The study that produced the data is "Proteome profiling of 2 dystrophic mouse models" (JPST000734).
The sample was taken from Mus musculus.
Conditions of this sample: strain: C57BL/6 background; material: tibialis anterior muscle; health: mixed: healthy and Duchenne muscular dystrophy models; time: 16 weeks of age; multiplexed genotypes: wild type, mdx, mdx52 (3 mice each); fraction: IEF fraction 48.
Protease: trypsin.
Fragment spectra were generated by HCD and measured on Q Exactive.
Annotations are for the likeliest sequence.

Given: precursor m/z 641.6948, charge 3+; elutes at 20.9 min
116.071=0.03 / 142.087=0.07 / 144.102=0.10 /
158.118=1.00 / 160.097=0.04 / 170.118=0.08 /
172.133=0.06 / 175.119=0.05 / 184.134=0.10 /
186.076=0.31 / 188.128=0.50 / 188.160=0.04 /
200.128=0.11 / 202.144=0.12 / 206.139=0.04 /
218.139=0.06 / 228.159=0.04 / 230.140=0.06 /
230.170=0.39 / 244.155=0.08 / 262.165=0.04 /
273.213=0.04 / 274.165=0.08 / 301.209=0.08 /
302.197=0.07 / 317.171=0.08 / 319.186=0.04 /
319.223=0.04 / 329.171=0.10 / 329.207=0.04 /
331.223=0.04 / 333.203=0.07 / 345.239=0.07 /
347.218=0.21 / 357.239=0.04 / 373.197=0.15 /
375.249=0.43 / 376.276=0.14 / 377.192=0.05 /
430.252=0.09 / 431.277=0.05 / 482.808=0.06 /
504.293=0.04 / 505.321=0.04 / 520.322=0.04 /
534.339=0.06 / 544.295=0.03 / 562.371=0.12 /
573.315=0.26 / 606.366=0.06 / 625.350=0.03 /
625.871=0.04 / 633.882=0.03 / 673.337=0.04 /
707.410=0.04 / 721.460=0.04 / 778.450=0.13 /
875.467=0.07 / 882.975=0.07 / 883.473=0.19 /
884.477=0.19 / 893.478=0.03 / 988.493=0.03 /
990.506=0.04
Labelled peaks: y1+ +K(tmt) = 376.276, y2+ +E = 505.321, y3+ +T = 606.366, y4+ +T = 707.410, y5+ +A = 778.450, y6+ +D = 893.478, y7++ +K(tmt) = 625.871, b1+ +(tmt)-A = 301.209, b2+ +E = 430.252, b3+ +N = 544.295, b4+ +E = 673.337, b6++ +K(tmt)D = 573.315, y2-H2O++ = 244.155, y6-H2O+ = 875.467, a1+ = 273.213, intact tag = 230.170
Possible identities:
- (tmt)-AENEK(tmt)DATTEK(tmt) | 0.99
Molecular formula: C73[13C]12H142N17[15N]3O29
Theoretical neutral mass: 1922.0565 Da
Explained intensity: 23%
Order not fixed by the main ion series: none